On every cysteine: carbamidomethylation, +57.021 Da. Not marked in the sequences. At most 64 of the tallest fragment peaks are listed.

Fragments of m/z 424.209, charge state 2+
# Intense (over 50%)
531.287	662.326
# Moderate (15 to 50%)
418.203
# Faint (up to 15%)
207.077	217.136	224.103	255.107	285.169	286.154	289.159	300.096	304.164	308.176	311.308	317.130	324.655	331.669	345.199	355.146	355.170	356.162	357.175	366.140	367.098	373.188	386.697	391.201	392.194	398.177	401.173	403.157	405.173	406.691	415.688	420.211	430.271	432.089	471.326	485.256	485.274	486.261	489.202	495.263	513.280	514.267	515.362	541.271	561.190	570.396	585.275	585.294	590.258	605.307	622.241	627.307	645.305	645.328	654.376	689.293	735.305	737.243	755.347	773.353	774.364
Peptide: GQMLENR
Assignment confidence: 98%
Modified residues: none
Formula: C33H58N12O12S
Calculated mass: 846.4018 Da
Explained intensity: 69%
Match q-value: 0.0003
Protein match: ABC transporter permease protein (CCNA_02750, A0A0H3CBD2)
Residues: 51-57
Organism: Caulobacter vibrioides
Peak identities: {"y2": 289.16, "b3-NH3": 300.10, "b3": 317.13, "y5^2+": 331.67, "int(LEN)": 357.18, "int(QML)": 373.19, "y6-H2O^2+": 386.70, "y3-NH3": 401.17, "precursor-NH3^2+": 415.69, "y3": 418.20, "y4-H2O": 513.28, "y4-NH3": 514.27, "y4": 531.29, "y5-NH3": 645.31, "y5": 662.33, "y6-NH3": 773.35, "y6-NH3 isotope": 774.36}

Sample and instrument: The sample was sourced from Caulobacter vibrioides NA1000. Experimental condition: strain: NA1000; medium: PYE. enzyme=trypsin. Instrument = timsTOF Pro.